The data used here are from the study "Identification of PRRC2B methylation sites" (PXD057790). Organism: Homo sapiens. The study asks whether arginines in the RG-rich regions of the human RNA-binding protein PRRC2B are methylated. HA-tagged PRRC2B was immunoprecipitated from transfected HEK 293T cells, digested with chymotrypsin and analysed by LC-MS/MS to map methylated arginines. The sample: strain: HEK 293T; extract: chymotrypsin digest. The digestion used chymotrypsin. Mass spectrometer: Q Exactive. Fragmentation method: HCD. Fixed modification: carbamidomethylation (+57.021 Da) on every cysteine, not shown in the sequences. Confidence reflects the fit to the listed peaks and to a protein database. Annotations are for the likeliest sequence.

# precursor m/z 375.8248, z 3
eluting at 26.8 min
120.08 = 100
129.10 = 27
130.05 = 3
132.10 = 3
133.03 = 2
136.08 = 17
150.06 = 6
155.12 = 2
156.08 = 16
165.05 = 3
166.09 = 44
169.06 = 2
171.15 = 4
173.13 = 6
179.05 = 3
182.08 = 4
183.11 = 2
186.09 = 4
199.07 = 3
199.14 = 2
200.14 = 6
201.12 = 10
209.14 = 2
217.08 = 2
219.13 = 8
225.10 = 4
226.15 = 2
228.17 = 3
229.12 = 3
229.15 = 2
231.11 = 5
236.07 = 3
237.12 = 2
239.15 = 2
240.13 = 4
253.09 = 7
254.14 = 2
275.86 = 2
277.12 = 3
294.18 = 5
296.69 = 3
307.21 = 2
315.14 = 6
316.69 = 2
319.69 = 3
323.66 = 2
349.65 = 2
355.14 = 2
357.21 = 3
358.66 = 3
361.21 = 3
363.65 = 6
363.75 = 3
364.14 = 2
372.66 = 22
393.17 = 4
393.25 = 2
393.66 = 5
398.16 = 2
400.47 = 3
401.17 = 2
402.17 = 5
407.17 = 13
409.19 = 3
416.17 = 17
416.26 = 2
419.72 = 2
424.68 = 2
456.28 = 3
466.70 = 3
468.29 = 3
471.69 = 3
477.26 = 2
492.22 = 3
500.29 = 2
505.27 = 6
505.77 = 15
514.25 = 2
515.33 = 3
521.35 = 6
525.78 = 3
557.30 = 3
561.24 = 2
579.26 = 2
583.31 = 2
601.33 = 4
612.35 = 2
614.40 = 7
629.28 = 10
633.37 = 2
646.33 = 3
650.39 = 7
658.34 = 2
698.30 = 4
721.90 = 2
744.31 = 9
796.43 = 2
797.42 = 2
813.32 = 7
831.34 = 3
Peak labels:
ion	m/z
y1 +F	166.09
b2 +DH	253.09
b3 +R	409.19
b5 +YG	629.28
b5²⁺	315.14
b6 +D	744.31
b6²⁺	372.66
b7 +S	831.34
b7²⁺	416.17
y2-H2O	277.12
b6-H2O²⁺	363.65
b7-H2O	813.32
b7-H2O²⁺	407.17
b8-H2O²⁺	471.69
a2	225.10
SE-H2O internal	199.07
SE internal	217.08
RYGD internal	492.22
HRYG internal	514.25
Imm-F	120.08
Imm-Y	136.08
Assignment: DHRYGDSEF
Match confidence: secure, 99%
Monoisotopic mass: 1124.4523 Da | Bond coverage: 6 of 8 | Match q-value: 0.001 | Source protein: Heterogeneous nuclear ribonucleoprotein F (HNRNPF, P52597) | Residues: 273-281 | Species: Homo sapiens